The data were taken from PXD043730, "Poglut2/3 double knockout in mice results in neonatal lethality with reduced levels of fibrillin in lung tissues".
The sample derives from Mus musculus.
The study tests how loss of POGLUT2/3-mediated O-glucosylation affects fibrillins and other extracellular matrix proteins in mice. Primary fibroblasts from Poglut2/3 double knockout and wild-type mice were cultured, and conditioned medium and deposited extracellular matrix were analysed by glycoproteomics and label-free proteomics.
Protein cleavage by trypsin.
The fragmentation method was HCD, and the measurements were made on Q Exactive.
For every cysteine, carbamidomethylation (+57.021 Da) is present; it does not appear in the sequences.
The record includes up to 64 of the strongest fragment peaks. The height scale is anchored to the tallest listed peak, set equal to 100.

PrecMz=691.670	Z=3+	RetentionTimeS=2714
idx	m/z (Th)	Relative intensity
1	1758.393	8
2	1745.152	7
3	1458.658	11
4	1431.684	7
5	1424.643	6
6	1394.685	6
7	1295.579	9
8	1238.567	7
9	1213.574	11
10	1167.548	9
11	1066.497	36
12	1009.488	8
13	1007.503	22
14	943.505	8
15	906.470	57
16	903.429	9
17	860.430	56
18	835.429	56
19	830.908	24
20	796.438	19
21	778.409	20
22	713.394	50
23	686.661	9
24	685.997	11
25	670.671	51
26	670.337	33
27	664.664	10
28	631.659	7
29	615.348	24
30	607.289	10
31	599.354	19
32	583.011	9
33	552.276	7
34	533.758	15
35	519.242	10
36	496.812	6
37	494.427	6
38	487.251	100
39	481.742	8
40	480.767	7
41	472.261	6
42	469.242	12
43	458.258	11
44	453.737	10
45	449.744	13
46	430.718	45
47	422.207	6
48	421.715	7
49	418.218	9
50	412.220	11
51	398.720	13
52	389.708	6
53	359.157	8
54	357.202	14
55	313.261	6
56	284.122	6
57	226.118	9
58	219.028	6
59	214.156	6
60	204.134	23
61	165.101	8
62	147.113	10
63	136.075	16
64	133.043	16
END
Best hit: IRITDNM[Oxidation]FCAGYKPGEGK (confidence 0.99)
Modified residues: oxidation on M7; Calculated mass: 2071.9819 Da; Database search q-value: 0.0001; Species: Bos taurus; Measured neutral mass: 2071.988 Da; Residues the ladder does not order: I1-D5, P14-E16
Identified fragments: 487.251 is y5; 906.470 is y9; 860.430 is b7; 835.429 is y8; 670.671 is parent-64^3+i; 713.394 is b6; 430.718 is b7^2; 1066.497 is y10; 670.337 is parent-64^3; 615.348 is y6; 204.134 is y2; 1007.503 is b8; 778.409 is y7; 599.354 is b5; 796.438 is b7-64; 133.043 is imm. C(cam); 136.075 is imm. Y; 533.758 is y10^2; 357.202 is b6^2; 469.242 is y5-18; 1213.574 is y11; 1458.658 is b12; 685.997 is parent-17^3; 412.220 is int KPGE; 453.737 is y9^2; 147.113 is y1; 607.289 is y11^2; 418.218 is y8^2; 1295.579 is b11; 943.505 is b8-64; 421.715 is b7-18^2; 1238.567 is b10; 422.207 is b7-17^2; 284.122 is int PGE; 389.708 is y7^2